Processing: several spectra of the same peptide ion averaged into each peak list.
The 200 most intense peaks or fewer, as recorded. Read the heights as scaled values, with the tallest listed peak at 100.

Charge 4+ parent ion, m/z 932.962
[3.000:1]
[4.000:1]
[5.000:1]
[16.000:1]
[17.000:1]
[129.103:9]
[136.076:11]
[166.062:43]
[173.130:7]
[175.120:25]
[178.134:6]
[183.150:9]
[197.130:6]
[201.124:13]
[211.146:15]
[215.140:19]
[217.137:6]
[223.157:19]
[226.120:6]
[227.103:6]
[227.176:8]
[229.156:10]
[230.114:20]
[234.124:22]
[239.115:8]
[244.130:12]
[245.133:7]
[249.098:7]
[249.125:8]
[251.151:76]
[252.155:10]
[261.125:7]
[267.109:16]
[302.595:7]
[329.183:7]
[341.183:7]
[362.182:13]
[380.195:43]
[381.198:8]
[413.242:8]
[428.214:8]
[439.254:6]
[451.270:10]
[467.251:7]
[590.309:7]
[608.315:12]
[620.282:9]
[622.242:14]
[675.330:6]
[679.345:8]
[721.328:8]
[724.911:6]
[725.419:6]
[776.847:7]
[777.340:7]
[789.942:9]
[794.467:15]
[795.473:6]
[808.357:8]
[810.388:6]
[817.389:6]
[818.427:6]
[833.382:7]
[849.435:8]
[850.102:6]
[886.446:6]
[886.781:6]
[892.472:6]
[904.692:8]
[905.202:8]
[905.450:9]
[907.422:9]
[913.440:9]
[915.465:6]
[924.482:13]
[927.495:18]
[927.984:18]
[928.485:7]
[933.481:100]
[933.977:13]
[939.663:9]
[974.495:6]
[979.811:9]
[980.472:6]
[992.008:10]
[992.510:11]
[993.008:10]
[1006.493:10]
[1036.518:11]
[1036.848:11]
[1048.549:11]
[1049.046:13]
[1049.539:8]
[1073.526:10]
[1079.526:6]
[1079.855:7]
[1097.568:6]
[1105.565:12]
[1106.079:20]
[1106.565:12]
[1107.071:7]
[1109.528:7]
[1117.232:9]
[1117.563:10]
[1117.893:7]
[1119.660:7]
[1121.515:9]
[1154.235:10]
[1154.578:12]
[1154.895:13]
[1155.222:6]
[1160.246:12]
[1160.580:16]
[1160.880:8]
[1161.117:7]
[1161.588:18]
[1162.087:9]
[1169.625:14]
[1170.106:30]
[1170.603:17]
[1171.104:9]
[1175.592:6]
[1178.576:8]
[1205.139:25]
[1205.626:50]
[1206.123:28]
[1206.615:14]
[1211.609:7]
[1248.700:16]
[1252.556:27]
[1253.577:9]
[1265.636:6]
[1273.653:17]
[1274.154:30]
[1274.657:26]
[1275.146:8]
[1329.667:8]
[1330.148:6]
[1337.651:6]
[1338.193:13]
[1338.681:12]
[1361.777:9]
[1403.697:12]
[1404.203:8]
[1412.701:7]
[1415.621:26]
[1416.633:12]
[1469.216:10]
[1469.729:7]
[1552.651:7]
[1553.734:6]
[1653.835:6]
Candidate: IHELEGLMMQHAQN[+0.9840]LEFEEAAQIRDQLHQLR
Chance of being right: 98%
Could also be: none close
PTMs: deamidation on N14 | Intensity explained: 47% | Bonds covered: 19 of 30 | Protein: UvrABC system protein B (uvrB, P0A8F8) | Protein positions: 636-666 | Species: Escherichia coli | Order taken from the database: F17-E19, A20-D25, Q26-L30
Ion assignments:
| m/z | ion |
|---|---|
| 175.120 | y1 |
| 223.157 | a2 |
| 251.151 | b2 |
| 252.155 | b2 isotope |
| 362.182 | b3-18 |
| 380.195 | b3 |
| 381.198 | b3 isotope |
| 413.242 | internal-LEGL |
| 428.214 | internal-AQN[+0.9840]L |
| 679.345 | b6 |
| 724.911 | y12(2+) |
| 725.419 | y12(2+) isotope |
| 794.467 | y6 |
| 795.473 | y6 isotope |
| 817.389 | b14(2+) |
| 892.472 | y22(3+) |
| 904.692 | y30(4+) |
| 905.450 | b8-18 |
| 927.495 | y15(2+) |
| 927.984 | y15(2+) isotope |
| 928.485 | y15(2+) 2nd isotope |
| 979.811 | y24(3+) |
| 992.008 | y16(2+) |
| 992.510 | y16(2+) isotope |
| 993.008 | y16(2+) 2nd isotope |
| 1036.518 | y26(3+) |
| 1036.848 | y26(3+) isotope |
| 1048.549 | y17(2+) |
| 1049.046 | y17(2+) isotope |
| 1049.539 | y17(2+) 2nd isotope |
| 1079.526 | y27(3+) |
| 1079.855 | y27(3+) isotope |
| 1097.568 | y18-17(2+) |
| 1106.079 | y18(2+) |
| 1106.565 | y18(2+) isotope |
| 1107.071 | y18(2+) 2nd isotope |
| 1117.232 | y28(3+) |
| 1117.563 | y28(3+) isotope |
| 1117.893 | y28(3+) 2nd isotope |
| 1160.246 | y29(3+) |
| 1160.580 | y29(3+) isotope |
| 1161.588 | y19-17(2+) |
| 1162.087 | y19-17(2+) isotope |
| 1170.106 | y19(2+) |
| 1170.603 | y19(2+) isotope |
| 1171.104 | y19(2+) 2nd isotope |
| 1205.626 | y20(2+) |
| 1206.123 | y20(2+) isotope |
| 1206.615 | y20(2+) 2nd isotope |
| 1265.636 | y21-17(2+) |
| 1274.154 | y21(2+) |
| 1274.657 | y21(2+) isotope |
| 1275.146 | y21(2+) 2nd isotope |
| 1329.667 | y22-17(2+) |
| 1330.148 | y22-17(2+) isotope |
| 1338.193 | y22(2+) |
| 1338.681 | y22(2+) isotope |
| 1403.697 | y23(2+) |
| 1404.203 | y23(2+) isotope |
| 1469.216 | y24(2+) |
| 1469.729 | y24(2+) isotope |

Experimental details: Origin (species): Escherichia coli. Fragmentation | HCD.